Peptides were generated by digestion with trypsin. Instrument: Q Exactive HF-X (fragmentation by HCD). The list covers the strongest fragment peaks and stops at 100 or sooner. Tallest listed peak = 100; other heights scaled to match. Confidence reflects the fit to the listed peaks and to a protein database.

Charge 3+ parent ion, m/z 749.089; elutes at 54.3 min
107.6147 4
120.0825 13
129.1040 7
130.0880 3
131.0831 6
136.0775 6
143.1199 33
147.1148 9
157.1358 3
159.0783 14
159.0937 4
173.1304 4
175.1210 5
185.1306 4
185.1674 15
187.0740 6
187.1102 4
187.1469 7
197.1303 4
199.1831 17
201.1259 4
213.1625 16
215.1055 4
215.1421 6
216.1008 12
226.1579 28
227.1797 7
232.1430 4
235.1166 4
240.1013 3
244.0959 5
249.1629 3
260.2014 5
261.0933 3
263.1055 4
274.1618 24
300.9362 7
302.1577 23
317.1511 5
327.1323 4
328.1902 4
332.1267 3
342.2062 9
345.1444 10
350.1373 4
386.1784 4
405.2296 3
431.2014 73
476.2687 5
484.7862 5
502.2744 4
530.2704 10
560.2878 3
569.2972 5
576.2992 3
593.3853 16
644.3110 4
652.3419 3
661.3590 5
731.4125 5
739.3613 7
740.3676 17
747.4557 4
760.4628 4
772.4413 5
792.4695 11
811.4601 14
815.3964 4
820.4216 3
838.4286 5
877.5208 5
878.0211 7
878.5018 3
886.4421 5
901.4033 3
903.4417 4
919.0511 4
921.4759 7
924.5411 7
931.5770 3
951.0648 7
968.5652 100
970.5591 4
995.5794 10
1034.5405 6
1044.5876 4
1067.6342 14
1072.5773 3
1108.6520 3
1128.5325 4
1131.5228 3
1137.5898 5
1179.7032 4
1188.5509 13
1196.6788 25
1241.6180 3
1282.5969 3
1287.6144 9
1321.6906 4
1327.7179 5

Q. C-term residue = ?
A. K (lysine).

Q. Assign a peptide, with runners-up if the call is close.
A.
* TGGEFGLPHGLAIAIAM[Oxidation]PHVIK [0.99]

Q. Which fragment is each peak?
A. y1 (147.1148), y2 (260.2014), y5 (593.3853), y7 (811.4601), y8 (924.5411), y9 (995.5794), y10 (1108.6520), y11 (1179.7032), y15(2+) (792.4695), y17(2+) (877.5208), y18(2+) (951.0648), b2 (159.0783), b3 (216.1008), b4 (345.1444), b12 (1137.5898), b12(2+) (569.2972), b14 (1321.6906), b14(2+) (661.3590), y1-H2O (129.1040), y1-NH3 (130.0880), y7-CH4SO (747.4557), y15-CH4SO(2+) (760.4628), y18-CH4SO(2+) (919.0511), b4-H2O (327.1323), b7-H2O (644.3110), b12-H2O(2+) (560.2878), b14-H2O(2+) (652.3419), a2 (131.0831), a4 (317.1511), GGE internal (244.0959), GLPH internal (405.2296), PHGLA internal (476.2687), Imm-F (120.0825), y17(2+)+i (878.0211)

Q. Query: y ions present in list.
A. y1, y2, y5, y7, y8, y9, y10, y11, y15, y17 and y18.

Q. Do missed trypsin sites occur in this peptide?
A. Missed cleavages: none.

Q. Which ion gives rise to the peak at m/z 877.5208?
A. The annotation at m/z 877.5208 is y17(2+), which stands for the last 17 residues (GLPHGLAIAIAMPHVIK), charge 2+.

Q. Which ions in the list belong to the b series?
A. b2, b3, b4, b12 and b14.